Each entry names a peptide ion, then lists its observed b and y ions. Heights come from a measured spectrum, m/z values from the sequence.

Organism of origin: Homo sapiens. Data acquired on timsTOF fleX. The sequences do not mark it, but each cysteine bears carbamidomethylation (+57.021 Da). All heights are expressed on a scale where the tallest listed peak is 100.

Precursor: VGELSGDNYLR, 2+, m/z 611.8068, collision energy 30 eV
286.140=8 "b(3)"
399.224=9 "b(4)"
565.309=35 "y(4)"
680.336=98 "y(5)"
737.358=100 "y(6)"
824.390=39 "y(7)"
937.474=81 "y(8)"
1048.495=33 "b(10)"
1066.516=54 "y(9)"
1123.538=22 "y(10)"

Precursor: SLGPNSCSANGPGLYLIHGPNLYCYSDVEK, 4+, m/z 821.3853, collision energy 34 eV
258.145=31 "b(3)"
370.677=57 "y(6)(2+)"
450.692=41 "y(7)(2+)"
469.241=28 "b(5)"
532.224=52 "y(8)(2+)"
556.273=30 "b(6)"
577.283=74 "y(5)"
588.766=59 "y(9)(2+)"
694.314=13 "y(11)(2+)"
716.303=35 "b(7)"
722.824=43 "y(12)(2+)"
740.346=70 "y(6)"
791.354=29 "y(13)(2+)"
803.335=46 "b(8)"
847.896=52 "y(14)(2+)"
874.372=68 "b(9)"
900.377=100 "y(7)"
904.438=72 "y(15)(2+)"
919.946=38 "b(18)(2+)"
985.969=95 "y(16)(2+)"
988.415=62 "b(10)"
1042.511=32 "y(17)(2+)"
1045.437=81 "b(11)"
1054.005=44 "b(21)(2+)"
1063.440=33 "y(8)"
1071.022=46 "y(18)(2+)"
1110.547=23 "b(22)(2+)"
1119.549=70 "y(19)(2+)"
1148.059=41 "y(20)(2+)"
1176.524=23 "y(9)"
1192.079=35 "b(23)(2+)"
1199.511=46 "b(13)"
1205.081=20 "y(21)(2+)"
1284.115=28 "y(23)(2+)"
1312.595=22 "b(14)"
1364.131=5 "y(24)(2+)"

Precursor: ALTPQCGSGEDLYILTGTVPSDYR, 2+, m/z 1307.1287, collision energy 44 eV
338.182=72 "y(2)"
637.294=86 "y(5)"
736.362=100 "y(6)"
894.432=64 "y(8)"
995.479=67 "y(9)"
1108.563=37 "y(10)"
1384.711=49 "y(12)"

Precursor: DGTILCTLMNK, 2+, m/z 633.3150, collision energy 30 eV
261.156=62 "y(2)"
387.187=54 "b(4)"
392.196=48 "y(3)"
500.271=60 "b(5)"
505.280=90 "y(4)"
606.328=73 "y(5)"
766.359=100 "y(6)"
879.443=68 "y(7)"
992.527=25 "y(8)"

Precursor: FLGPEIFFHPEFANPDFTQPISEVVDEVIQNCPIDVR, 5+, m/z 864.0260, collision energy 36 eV
261.160=30 "b(2)"
274.187=51 "y(2)"
380.195=29 "y(6)(2+)"
389.214=24 "y(3)"
437.216=10 "y(7)(2+)"
501.245=32 "y(8)(2+)"
502.298=16 "y(4)"
544.277=13 "b(5)"
557.787=41 "y(9)(2+)"
599.351=23 "y(5)"
607.322=17 "y(10)(2+)"
657.361=21 "b(6)"
731.364=27 "b(12)(2+)"
759.382=32 "y(6)"
766.882=16 "b(13)(2+)"
823.904=36 "b(14)(2+)"
828.425=30 "y(14)(2+)"
872.430=28 "b(15)(2+)"
873.425=61 "y(7)"
929.944=100 "b(16)(2+)"
993.004=24 "y(17)(2+)"
1001.483=43 "y(8)"
1003.478=47 "b(17)(2+)"
1041.530=47 "y(18)(2+)"
1054.002=23 "b(18)(2+)"
1088.556=14 "b(9)"
1105.560=42 "y(19)(2+)"
1114.567=25 "y(9)"
1118.031=18 "b(19)(2+)"
1156.084=24 "y(20)(2+)"
1213.636=17 "y(10)"
1223.099=30 "b(21)(2+)"
1331.137=27 "b(23)(2+)"
1380.671=28 "b(24)(2+)"
1457.705=10 "y(12)"
1556.774=15 "y(13)"
1646.800=16 "b(14)"

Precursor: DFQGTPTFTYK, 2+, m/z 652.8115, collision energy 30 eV
263.103=58 "b(2)"
448.183=42 "b(4)"
549.230=49 "b(5)"
558.292=70 "y(4)"
756.393=63 "y(6)"
857.440=100 "y(7)"
914.462=58 "y(8)"
995.447=26 "b(9)"
1042.520=18 "y(9)"

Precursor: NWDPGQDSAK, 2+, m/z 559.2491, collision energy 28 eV
301.130=49 "b(2)"
305.182=28 "y(3)"
416.156=29 "b(3)"
513.209=18 "b(4)"
605.289=26 "y(6)"
702.342=100 "y(7)"
817.369=55 "y(8)"
971.385=34 "b(9)"

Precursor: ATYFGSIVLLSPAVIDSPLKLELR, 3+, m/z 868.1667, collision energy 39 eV
336.155=44 "b(3)"
434.784=42 "y(7)(2+)"
478.300=52 "y(8)(2+)"
483.224=37 "b(4)"
540.245=46 "b(5)"
627.277=47 "b(6)"
658.425=29 "y(5)"
725.935=77 "y(13)(2+)"
740.361=65 "b(7)"
769.451=100 "y(14)(2+)"
825.993=65 "y(15)(2+)"
839.430=34 "b(8)"
868.561=34 "y(7)"
882.535=58 "y(16)(2+)"
932.069=72 "y(17)(2+)"
952.514=19 "b(9)"
955.594=35 "y(8)"
988.611=50 "y(18)(2+)"
1032.127=36 "y(19)(2+)"
1060.638=68 "y(20)(2+)"
1070.620=29 "y(9)"
1134.172=47 "y(21)(2+)"
1183.704=36 "y(10)"
1215.704=55 "y(22)(2+)"
1450.863=30 "y(13)"

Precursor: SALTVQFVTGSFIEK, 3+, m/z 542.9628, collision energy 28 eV
272.160=14 "b(3)"
373.208=61 "b(4)"
389.239=76 "y(3)"
600.335=79 "b(6)"
623.340=52 "y(5)"
680.361=90 "y(6)"
747.404=46 "b(7)"
781.409=100 "y(7)"
880.477=14 "y(8)"
1027.546=62 "y(9)"

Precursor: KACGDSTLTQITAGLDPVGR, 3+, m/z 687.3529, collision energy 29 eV
357.201=13 "y(7)(2+)"
360.170=13 "b(3)"
392.719=11 "y(8)(2+)"
417.191=13 "b(4)"
417.195=15 "b(8)(2+)"
428.262=20 "y(4)"
443.243=20 "y(9)(2+)"
467.719=28 "b(9)(2+)"
499.785=20 "y(10)(2+)"
531.748=35 "b(10)(2+)"
532.218=9 "b(5)"
543.289=45 "y(5)"
563.814=16 "y(11)(2+)"
588.290=35 "b(11)(2+)"
619.250=15 "b(6)"
638.814=41 "b(12)(2+)"
656.373=27 "y(6)"
674.332=26 "b(13)(2+)"
702.843=13 "b(14)(2+)"
713.394=100 "y(7)"
720.298=17 "b(7)"
759.385=16 "b(15)(2+)"
784.431=82 "y(8)"
816.898=3 "b(16)(2+)"
833.382=23 "b(8)"
885.479=44 "y(9)"
934.430=11 "b(9)"
998.563=13 "y(10)"
1062.488=51 "b(10)"
1126.621=13 "y(11)"
1175.573=21 "b(11)"
1276.620=8 "b(12)"
1347.657=6 "b(13)"
1404.679=5 "b(14)"
1632.790=7 "b(16)"

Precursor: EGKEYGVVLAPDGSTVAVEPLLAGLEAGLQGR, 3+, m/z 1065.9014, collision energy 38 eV
232.140=46 "y(2)"
360.199=34 "y(3)"
473.283=30 "y(4)"
530.305=61 "y(5)"
601.342=49 "y(6)"
607.272=24 "b(5)"
647.878=37 "y(13)(2+)"
712.399=27 "y(14)(2+)"
730.384=40 "y(7)"
761.933=23 "y(15)(2+)"
763.362=29 "b(7)"
797.452=22 "y(16)(2+)"
801.904=32 "b(16)(2+)"
837.423=43 "b(17)(2+)"
843.468=46 "y(8)"
846.986=20 "y(17)(2+)"
862.430=20 "b(8)"
886.957=35 "b(18)(2+)"
900.490=100 "y(9)"
951.478=94 "b(19)(2+)"
971.527=37 "y(10)"
975.515=23 "b(9)"
1000.005=26 "b(20)(2+)"
1046.552=23 "b(10)"
1056.547=30 "b(21)(2+)"
1075.576=45 "y(22)(2+)"
1084.611=5 "y(11)"
1111.095=25 "y(23)(2+)"
1113.089=52 "b(22)(2+)"
1148.607=63 "b(23)(2+)"
1177.118=14 "b(24)(2+)"
1197.695=16 "y(12)"
1217.171=22 "y(25)(2+)"
1233.660=23 "b(25)(2+)"
1294.748=39 "y(13)"
1298.181=14 "b(26)(2+)"
1333.700=42 "b(27)(2+)"
1362.211=20 "b(28)(2+)"
1402.685=8 "b(14)"
1423.790=9 "y(14)"
1482.782=11 "b(30)(2+)"
1511.293=4 "b(31)(2+)"
1522.859=23 "y(15)"

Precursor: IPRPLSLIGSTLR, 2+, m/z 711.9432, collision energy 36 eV
367.245=21 "b(3)"
533.304=30 "y(5)"
646.388=100 "y(6)"
846.504=44 "y(8)"
890.582=49 "b(8)"
959.588=36 "y(9)"
1056.641=60 "y(10)"
1135.683=52 "b(11)"